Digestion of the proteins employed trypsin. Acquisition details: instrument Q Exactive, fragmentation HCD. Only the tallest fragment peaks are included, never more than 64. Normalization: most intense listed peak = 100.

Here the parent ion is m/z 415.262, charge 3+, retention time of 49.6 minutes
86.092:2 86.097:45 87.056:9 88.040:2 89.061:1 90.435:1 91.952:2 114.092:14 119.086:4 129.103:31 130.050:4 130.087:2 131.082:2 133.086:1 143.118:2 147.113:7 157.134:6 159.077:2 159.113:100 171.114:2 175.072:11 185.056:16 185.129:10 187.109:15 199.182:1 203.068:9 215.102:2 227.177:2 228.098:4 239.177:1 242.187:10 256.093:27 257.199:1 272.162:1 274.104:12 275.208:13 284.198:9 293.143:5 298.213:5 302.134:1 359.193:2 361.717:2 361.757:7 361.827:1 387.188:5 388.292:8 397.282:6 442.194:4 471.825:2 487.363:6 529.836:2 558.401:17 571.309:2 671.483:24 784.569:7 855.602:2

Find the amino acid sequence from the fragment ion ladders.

The neutral mass is 1242.764 Da for the 3+ precursor at m/z 415.262.

The y series goes from the C-terminus, and its starting value is water plus a proton (19.018):
y1 147.113: +128.095 = K
y2 275.208: +128.095 = K
y3 388.292: +113.084 = L/I
y4 487.363: +99.071 = V
y5 558.401: +71.038 = A
y6 671.483: +113.082 = L/I
y7 784.569: +113.086 = L/I
y8 855.602: +71.033 = A
Remaining mass between the last y ion and MH+: 388.17 = a gap that this step does not resolve

For the b series, read from the N-terminus and start from a proton (1.007):
b2 187.109: +186.102 = a mass that would fit S + V
b3 302.134: +115.025 = D

b 302.134 plus y 855.602 differs from the neutral mass plus two protons by 87.04 = S

Together the steps give <gap 186.102>DSALLAVLKK, with each open stretch written as its mass. Mass does not tell L from I, so L stands for either.

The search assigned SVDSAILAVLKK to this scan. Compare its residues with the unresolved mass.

SV accounts for the 186.102 gap (calc. 186.100).
Its calculated mass is 1242.755 Da, and the precursor gives 1242.764.

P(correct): 0.99
Annotation:
147.113 y1
275.208 y2
388.292 y3
487.363 y4
558.401 y5
671.483 y6
784.569 y7
855.602 y8
471.825 y9^2+
187.109 b2
302.134 b3
129.103 y1-H2O
130.087 y1-NH3
257.199 y2-H2O
442.194 b5-H2O
159.113 a2
131.082 int SA-CO
143.118 int AV-CO
157.134 int AI-CO
159.077 int SA
171.114 int AV
175.072 int DS-CO
185.056 int DS-H2O
185.129 int AI
199.182 int IL-CO
203.068 int DS
215.102 int VD
227.177 int IL
242.187 int LK
256.093 int DSA-H2O
272.162 int SAI
274.104 int DSA
284.198 int LAV
298.213 int AIL
387.188 int DSAI
397.282 int ILAV
86.097 Imm-L/I
88.040 Imm-D